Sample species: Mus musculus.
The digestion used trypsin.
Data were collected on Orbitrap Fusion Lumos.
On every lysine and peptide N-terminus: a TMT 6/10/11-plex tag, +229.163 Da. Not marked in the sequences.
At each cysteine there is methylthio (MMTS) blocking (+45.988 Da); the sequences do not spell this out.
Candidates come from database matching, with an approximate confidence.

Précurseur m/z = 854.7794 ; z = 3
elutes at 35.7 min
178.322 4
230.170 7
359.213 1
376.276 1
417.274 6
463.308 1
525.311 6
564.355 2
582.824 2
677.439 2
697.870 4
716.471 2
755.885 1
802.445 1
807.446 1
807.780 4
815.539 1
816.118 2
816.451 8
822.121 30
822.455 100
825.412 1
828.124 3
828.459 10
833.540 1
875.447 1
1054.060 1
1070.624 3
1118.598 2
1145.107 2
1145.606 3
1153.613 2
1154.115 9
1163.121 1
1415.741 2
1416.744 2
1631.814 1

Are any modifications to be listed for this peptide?
Yes. On the peptide: phosphorylation on S5.

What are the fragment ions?
y1+ +K 376.28
y2+ +S 463.31
y3+ +T 564.36
y4+ +I 677.44
y5+ +R 833.54
y5++ 417.27
y7++ +TD 525.31
y8++ +D 582.82
y10++ +TE 697.87
b1+ +E 359.21
b2+ +K 716.47
b3+ +V 815.54
y13-H3PO4++ 825.41
b6-H3PO4+ 1070.62
b9-H3PO4+ 1415.74
b11-H3PO4+ 1631.81
precursor-H3PO4+++ 822.12
tag ion 230.17
b9-H3PO4+ M+1 1416.74

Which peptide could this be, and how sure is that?
EKVAS[Phospho]DTEDTDRITSK
Confidence: 98%

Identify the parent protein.
Arginine-glutamic acid dipeptide repeats protein (Rere, Q80TZ9), residues 652 to 667.

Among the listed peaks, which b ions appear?
b1, b2 and b3.

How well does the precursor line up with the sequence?
The calculated m/z is 854.7804, so the error is -1.2 ppm.

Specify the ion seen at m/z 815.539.
It is b3+ at m/z 815.539: the first 3 residues (EKV), charge 1+.